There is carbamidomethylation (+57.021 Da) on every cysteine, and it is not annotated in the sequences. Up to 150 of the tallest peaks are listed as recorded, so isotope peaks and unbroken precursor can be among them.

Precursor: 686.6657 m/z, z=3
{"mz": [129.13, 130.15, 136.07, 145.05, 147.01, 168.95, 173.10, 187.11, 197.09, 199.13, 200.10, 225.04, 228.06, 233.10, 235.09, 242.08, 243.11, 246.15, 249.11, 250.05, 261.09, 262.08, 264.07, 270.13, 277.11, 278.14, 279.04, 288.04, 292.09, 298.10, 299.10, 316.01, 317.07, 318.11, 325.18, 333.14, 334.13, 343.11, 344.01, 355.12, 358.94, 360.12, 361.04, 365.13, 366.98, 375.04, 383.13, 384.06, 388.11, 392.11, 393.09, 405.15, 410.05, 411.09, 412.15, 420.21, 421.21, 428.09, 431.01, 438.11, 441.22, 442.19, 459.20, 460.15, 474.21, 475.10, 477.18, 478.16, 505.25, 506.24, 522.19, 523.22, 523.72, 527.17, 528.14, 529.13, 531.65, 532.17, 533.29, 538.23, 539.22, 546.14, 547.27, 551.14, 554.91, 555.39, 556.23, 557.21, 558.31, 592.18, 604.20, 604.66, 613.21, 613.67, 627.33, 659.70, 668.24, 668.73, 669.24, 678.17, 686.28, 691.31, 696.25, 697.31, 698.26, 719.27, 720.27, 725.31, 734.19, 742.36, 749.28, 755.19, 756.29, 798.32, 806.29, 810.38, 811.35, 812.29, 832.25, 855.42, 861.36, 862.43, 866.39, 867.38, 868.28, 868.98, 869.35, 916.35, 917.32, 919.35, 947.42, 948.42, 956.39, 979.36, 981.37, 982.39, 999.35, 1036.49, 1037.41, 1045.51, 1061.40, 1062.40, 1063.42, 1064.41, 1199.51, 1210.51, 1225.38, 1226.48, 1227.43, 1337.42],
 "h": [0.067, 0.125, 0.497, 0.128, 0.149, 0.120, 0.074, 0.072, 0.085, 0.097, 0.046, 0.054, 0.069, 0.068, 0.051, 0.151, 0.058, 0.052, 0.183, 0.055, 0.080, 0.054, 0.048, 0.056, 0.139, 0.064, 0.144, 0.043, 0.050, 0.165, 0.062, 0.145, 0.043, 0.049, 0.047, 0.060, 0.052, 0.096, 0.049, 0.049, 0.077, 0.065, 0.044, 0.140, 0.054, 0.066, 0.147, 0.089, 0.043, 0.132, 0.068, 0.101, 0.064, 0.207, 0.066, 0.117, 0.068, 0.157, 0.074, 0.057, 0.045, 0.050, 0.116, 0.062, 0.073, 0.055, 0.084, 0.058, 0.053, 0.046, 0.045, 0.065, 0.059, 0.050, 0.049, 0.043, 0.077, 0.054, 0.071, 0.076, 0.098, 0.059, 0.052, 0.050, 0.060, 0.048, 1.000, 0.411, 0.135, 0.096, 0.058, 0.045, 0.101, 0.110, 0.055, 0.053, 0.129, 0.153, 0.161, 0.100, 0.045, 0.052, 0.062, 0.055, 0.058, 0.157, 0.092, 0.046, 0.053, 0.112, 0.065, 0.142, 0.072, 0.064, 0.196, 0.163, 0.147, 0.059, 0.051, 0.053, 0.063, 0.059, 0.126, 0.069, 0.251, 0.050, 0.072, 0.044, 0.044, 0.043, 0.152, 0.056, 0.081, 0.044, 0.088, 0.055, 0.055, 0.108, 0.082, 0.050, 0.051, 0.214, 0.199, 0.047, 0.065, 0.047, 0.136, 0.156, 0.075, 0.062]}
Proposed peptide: EGEIYLQYN(+0.98)HNYLSSVK - 0.90; or EGEIYLQYNHN(+0.98)YLSSVK - 0.10
Positional isomers that this scan does not fully resolve.
Modifications: deamidation on N9; Mass error: +0.5 ppm; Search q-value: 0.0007; Protein's organism: Trichodesmium erythraeum
What each peak is for the first candidate: 147.01: y1; 246.15: y2; 333.14: y3; 420.21: y4; 533.29: y5; 696.25: y6; 810.38: y7; 947.42: y8; 474.21: y8++; 1062.40: y9; 531.65: y9++; 1225.38: y10; 613.67: y10++; 316.01: b3; 592.18: b5; 556.23: b9++; 228.06: y2-H2O; 668.24: y11-H2O++; 806.29: y13-H2O++; 168.95: b2-H2O; 298.10: b3-H2O; 411.09: b4-H2O; 288.04: a3; 136.07: immonium Y; 412.15: b4-H2O 13C; 948.42: y8 13C

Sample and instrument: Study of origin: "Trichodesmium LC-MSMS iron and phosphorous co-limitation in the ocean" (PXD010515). In terms of species, the sample is from Trichodesmium erythraeum IMS101. Conditions of this sample: strain: IMS101. Digested with trypsin. Instrument = Orbitrap Fusion. Fragment masses are of low resolution, good to about 0.5 m/z.